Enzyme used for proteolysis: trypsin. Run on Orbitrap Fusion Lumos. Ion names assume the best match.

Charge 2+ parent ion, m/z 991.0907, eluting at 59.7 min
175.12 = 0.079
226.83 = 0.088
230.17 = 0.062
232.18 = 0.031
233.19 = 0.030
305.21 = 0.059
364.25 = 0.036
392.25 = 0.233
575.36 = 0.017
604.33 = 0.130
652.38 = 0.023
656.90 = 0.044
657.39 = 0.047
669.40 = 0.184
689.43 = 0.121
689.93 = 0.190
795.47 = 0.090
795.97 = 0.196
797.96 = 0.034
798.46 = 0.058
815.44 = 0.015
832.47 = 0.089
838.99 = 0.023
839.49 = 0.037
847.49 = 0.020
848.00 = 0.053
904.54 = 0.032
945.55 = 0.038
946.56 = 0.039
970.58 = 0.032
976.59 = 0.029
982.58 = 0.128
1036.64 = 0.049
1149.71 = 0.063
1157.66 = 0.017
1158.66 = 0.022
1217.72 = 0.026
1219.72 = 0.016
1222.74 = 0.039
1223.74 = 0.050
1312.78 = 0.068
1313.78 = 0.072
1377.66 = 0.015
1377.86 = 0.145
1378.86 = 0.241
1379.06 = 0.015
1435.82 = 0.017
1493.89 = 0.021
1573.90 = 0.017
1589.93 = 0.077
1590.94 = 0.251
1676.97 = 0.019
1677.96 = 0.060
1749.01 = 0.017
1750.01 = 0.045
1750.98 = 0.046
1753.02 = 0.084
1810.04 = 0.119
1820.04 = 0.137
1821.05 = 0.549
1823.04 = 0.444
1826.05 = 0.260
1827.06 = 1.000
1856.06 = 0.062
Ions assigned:
y1 175.12
tag ion 305.21
a1 364.25
b1 392.25
b3 604.33
y6-17 652.38
b6^2 656.90
b6^2+i 657.39
y6 669.40
y9^2 689.43
y9^2+i 689.93
y11^2 795.47
b9^2 797.96
b9^2+i 798.46
y7-17 815.44
y7 832.47
b10-17^2 838.99
b10-17^2+i 839.49
b10^2 847.49
y8 945.55
y8+i 946.56
prec-17^2 982.58
b4 1036.64
b5 1149.71
b6 1312.78
b6+i 1313.78
y9 1377.86
y9+i 1378.86
y11 1589.93
Sequences that fit:
* (+304.21)-SPDK(+304.21)IYPGQVLR, confident, 99%
Formula: C78[13C]14H151N19[15N]4O24 | Theoretical neutral mass: 1980.1653 Da | Precursor error: +0.8 ppm | Share of listed intensity explained: 38% | Cleavages seen: 8 of 11 | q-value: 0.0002 | Observed mass: 1980.167 Da | Order not shown by the fragments: P2-D3, P7-Q9